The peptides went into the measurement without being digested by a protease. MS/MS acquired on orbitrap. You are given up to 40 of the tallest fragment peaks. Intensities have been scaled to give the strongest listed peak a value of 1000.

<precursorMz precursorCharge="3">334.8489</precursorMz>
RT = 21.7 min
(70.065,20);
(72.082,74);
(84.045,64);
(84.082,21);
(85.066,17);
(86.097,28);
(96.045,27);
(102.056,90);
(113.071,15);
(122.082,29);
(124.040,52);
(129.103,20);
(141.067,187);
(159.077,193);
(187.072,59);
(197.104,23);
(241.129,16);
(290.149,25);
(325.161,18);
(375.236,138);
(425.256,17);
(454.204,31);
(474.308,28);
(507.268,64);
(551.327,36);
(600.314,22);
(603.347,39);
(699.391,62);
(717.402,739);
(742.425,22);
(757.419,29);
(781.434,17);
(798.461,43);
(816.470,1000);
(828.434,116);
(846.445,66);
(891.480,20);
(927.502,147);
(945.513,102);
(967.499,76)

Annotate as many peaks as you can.
375.236 [y3+] | 474.308 [y4+] | 603.347 [y5+] | 816.470 [y7+] | 945.513 [y8+] | 187.072 [b2+] | 742.425 [y6-NH3+] | 798.461 [y7-H2O+] | 927.502 [y8-H2O+] | 159.077 [a2+] | 72.082 [imm V] | 84.045 [imm E-H2O] | 102.056 [imm E]

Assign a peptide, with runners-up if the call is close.
GEGREVTRV
P(correct): 0.98
Other contenders: nothing close